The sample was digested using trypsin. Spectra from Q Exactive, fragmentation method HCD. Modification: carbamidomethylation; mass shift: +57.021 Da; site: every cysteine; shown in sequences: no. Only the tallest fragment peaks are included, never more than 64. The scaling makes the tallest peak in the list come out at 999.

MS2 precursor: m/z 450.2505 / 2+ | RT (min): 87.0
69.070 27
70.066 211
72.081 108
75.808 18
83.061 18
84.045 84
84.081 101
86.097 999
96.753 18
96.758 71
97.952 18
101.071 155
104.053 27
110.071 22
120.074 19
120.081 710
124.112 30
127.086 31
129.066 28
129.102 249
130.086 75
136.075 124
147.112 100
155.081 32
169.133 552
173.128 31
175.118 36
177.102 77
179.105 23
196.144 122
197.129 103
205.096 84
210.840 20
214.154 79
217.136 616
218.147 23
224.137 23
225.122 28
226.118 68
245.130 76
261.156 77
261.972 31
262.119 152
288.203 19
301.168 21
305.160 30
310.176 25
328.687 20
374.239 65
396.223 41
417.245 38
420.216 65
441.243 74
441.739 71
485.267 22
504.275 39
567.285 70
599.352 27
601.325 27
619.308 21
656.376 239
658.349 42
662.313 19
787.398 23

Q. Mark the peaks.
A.
* 70.07 = imm(P)
* 84.05 = imm(E-H2O)
* 86.10 = imm(L/I)
* 101.07 = a1+
* 175.12 = y1+
* 214.15 = a2+
* 224.14 = b2-H2O+
* 225.12 = b2-NH3+
* 288.20 = y2+
* 301.17 = y5++
* 396.22 = b4+
* 417.25 = y3+
* 441.24 = parent-H2O++
* 441.74 = parent-NH3++
* 504.28 = y4+
* 601.33 = y5+
* 658.35 = y6+

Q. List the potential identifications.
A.
1. QLGPSELR: 0.99